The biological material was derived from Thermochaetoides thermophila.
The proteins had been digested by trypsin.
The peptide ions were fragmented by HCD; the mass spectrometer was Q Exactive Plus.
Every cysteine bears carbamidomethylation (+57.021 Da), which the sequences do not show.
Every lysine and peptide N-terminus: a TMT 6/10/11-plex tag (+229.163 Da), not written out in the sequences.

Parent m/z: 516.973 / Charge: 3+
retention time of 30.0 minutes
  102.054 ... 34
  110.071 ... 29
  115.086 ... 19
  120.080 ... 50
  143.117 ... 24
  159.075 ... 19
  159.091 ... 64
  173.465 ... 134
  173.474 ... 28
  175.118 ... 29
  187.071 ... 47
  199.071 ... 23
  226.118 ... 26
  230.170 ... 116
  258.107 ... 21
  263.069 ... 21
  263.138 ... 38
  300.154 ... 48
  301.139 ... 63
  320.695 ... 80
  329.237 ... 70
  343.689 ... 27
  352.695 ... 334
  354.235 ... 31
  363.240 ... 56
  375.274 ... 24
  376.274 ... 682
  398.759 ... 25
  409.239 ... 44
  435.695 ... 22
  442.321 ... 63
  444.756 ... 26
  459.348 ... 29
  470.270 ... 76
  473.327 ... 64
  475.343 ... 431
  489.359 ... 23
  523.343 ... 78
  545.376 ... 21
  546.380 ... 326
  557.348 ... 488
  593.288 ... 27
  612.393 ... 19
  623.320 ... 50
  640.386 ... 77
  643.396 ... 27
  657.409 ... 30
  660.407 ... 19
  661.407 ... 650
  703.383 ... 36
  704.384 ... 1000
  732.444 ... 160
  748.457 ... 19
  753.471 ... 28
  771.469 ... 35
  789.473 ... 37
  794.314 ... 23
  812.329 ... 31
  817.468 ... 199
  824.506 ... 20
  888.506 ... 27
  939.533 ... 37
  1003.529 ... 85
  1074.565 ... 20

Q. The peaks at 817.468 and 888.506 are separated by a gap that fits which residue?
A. The separation is 71.038, consistent with alanine (A) at residue mass 71.037.

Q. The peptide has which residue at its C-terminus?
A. That is lysine (K).

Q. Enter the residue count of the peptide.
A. Number of residues: 10.

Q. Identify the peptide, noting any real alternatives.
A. VLDM[+15.9949]LADAVK (0.99)

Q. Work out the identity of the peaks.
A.
159.075	int. AD-CO
187.071	int. AD
230.170	whole tag
258.107	int. ADA
263.069	int. DM[+15.9949]
300.154	int. LAD
329.237	b1
376.274	y1
442.321	b2
475.343	y2
546.380	y3
557.348	b3
640.386	b4-CH4SO
643.396	y4-H2O
661.407	y4
704.384	b4
732.444	y5
753.471	b5-CH4SO
789.473	a5
817.468	b5
824.506	b6-CH4SO
888.506	b6
939.533	b7-CH4SO
1003.529	b7
1074.565	b8